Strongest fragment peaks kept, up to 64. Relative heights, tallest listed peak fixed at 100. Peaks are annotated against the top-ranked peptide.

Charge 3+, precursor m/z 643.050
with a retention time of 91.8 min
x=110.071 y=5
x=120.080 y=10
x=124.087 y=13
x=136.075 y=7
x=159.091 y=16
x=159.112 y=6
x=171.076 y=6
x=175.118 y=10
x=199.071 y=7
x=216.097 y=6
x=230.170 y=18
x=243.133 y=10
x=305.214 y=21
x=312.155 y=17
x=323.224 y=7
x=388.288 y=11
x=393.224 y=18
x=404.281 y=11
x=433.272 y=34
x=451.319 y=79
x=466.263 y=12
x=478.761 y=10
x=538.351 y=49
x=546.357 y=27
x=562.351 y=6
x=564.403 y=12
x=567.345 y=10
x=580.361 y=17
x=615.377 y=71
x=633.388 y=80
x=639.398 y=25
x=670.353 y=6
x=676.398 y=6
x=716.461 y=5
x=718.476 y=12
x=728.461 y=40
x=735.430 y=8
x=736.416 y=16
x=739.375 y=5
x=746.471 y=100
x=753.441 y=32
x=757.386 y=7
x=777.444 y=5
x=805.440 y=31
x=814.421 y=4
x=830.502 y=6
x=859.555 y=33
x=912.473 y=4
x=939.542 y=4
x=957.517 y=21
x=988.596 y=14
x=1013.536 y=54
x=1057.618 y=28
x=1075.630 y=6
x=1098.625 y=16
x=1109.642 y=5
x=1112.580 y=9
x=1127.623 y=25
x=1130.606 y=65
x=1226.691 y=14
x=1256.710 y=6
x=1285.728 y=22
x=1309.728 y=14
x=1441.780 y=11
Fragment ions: y1+ 451.319, y2+ 538.351, y3+ 639.398, y4+ 753.441, y6+ 939.542, b1+ 433.272, b2+ 546.357, b3+ 633.388, b4+ 746.471, b5+ 859.555, b6+ 988.596, b7+ 1075.630, y4-H2O+ 735.430, y4-NH3+ 736.416, b3-H2O+ 615.377, b4-H2O+ 728.461, b7-H2O+ 1057.618, a4+ 718.476, internal-NT 216.097, internal-LE 243.133, tag ion 305.214
Peptide call: [TMTpro]-QISILESVNTSK[TMTpro]
Confidence: very strong
PTMs: a TMTpro tag on the N-terminus and a TMTpro tag on K12
Matched intensity: 55%
Bonds covered: 11 of 11
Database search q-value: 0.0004
Protein's organism: Mus musculus
Residues whose order the peaks leave open: none

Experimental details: In terms of species, the sample is from Mus musculus. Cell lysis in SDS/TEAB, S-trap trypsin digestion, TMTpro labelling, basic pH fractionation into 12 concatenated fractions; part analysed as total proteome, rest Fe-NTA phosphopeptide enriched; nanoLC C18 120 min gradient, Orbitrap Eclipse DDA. The sample: material: chondrocytes; extract: total protein (unenriched); fraction: 12. The protease here was trypsin.